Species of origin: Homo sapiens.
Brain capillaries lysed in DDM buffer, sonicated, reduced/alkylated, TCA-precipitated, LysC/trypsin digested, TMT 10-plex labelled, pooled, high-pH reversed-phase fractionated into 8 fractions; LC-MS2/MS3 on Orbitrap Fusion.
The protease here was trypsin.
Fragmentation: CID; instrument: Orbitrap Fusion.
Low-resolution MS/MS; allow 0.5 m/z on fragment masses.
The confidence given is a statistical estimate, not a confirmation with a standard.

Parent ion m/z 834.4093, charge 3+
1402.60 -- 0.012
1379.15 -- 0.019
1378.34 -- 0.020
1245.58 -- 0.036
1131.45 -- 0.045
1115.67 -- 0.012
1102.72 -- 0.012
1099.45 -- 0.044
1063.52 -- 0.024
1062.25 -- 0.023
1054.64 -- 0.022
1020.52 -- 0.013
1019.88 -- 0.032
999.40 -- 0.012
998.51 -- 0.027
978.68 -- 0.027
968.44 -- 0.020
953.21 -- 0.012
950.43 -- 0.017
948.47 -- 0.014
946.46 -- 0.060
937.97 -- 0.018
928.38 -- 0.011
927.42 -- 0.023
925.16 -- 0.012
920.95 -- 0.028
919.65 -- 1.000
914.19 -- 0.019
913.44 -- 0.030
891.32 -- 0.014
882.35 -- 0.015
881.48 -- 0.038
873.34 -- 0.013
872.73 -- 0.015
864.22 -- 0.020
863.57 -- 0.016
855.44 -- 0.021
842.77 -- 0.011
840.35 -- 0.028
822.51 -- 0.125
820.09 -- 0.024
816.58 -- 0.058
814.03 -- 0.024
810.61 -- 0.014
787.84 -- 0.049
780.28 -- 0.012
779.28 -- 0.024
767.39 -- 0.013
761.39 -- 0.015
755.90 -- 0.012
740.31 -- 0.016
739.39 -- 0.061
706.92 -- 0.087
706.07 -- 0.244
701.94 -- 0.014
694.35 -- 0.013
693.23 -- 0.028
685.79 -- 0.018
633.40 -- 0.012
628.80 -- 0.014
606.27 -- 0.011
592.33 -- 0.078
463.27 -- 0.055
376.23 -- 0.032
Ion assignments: y1 (376.23), y2 (463.27), y3 (592.33), y4 (739.39), y5 (840.35), y6 (927.42), y8 (1099.45), b6 (881.48), b7 (968.44), b8 (1131.45), b9 (1245.58), b10 (1402.60), b12^2 (787.84), b16^2 (1019.88), b15-H2O^2 (946.46), b13-H2O^2 or y5-H2O (822.51), y4 13C (740.31), b6 13C (882.35), y6 13C (928.38)
Rank 1: [TMT6plex]-QFTSSTSYNR[Deamidated]GDSTFESK[TMT6plex]
How sure: 60%
Other candidates: [TMT6plex]-QFTSSTSYN[Deamidated]RGDSTFESK[TMT6plex] (prob. 30%)
Organism: Homo sapiens | Observed mass: 2500.206 Da